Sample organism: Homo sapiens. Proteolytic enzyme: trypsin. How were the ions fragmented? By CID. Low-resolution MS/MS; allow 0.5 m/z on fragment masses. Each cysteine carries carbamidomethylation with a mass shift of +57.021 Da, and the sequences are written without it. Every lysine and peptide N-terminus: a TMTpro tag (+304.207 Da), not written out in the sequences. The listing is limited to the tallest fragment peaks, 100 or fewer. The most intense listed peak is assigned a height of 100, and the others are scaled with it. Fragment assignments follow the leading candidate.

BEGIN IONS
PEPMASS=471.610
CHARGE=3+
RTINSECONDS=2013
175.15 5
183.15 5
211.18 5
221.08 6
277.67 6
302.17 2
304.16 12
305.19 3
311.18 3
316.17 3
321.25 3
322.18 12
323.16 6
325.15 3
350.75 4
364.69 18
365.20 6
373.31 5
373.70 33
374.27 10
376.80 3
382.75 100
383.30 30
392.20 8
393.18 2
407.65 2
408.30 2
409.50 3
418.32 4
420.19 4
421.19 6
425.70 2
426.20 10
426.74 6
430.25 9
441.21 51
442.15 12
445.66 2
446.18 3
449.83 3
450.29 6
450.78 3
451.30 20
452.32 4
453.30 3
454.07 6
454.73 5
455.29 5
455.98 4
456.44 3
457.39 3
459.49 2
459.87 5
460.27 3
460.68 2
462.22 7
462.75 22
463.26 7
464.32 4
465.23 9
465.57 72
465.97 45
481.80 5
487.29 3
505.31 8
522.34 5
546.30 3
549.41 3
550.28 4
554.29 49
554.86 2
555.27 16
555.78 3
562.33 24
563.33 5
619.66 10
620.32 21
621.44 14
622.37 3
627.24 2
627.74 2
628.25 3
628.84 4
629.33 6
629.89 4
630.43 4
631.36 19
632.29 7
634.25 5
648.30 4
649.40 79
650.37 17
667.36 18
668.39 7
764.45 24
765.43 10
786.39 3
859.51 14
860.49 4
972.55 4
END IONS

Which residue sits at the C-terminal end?
Arginine, R.

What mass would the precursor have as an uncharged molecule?
A neutral mass of 1411.808 Da follows from (m/z − 1.00728) × 3.

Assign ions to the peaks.
y1 = 175.15, y2 = 304.16, b5-H2O(2+) = 364.69, b5(2+) = 373.70, y6(2+) = 382.75, b1 = 392.20, b1 iso1 = 393.18, y7(2+) = 426.20, b6(2+) = 430.25, y3 = 441.21, y3 iso1 = 442.15, y8(2+) = 454.73, p-H2O(3+) = 465.57, b2 = 505.31, y4 = 554.29, b3 = 562.33, b3 iso1 = 563.33, b9(2+) = 620.32, b4-H2O = 631.36, b4-H2O iso1 = 632.29, b4 = 649.40, b4 iso1 = 650.37, y5 = 667.36, y5 iso1 = 668.39, y6 = 764.45, y6 iso1 = 765.43, b6 = 859.51, b6 iso1 = 860.49, b7 = 972.55

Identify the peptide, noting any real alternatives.
- SLGSPLLHER 99%